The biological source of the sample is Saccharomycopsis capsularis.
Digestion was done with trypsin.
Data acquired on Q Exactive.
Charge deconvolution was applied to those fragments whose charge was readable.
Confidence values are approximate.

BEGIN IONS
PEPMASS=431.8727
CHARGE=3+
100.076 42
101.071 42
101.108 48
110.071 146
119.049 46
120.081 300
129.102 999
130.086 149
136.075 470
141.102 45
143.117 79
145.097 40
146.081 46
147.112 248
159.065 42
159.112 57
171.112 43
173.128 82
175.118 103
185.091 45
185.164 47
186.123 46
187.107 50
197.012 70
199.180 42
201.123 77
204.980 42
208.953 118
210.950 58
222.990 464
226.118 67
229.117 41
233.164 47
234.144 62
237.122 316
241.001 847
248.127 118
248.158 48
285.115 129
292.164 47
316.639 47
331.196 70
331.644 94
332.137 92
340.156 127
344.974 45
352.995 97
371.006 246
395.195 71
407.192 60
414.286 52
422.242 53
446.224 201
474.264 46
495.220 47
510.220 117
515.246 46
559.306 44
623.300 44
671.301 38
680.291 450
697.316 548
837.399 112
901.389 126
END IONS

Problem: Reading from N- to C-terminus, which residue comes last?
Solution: Lysine, symbol K.

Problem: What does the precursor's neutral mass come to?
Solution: The m/z less the proton mass (1.00728), all multiplied by 3, is 1292.596 Da.

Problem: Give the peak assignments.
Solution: {"147.112": "y1", "248.158": "y2", "395.195": "y3", "510.220": "y4", "623.300": "y5", "901.389": "y7", "515.246": "y8 2+", "671.301": "b5", "129.102": "y1-H2O", "130.086": "y1-NH3", "331.196": "y3-CH4SO", "446.224": "y4-CH4SO", "559.306": "y5-CH4SO", "837.399": "y7-CH4SO", "237.122": "a2", "101.108": "Imm-K", "136.075": "Imm-Y"}

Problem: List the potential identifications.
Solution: TYKYDIDM[Oxidation]TK - 99%

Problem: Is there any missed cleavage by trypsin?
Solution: 1 missed: after K3.

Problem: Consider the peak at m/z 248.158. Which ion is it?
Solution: You are looking at y2 at m/z 248.158, which corresponds to the last 2 residues (TK), charge 1+.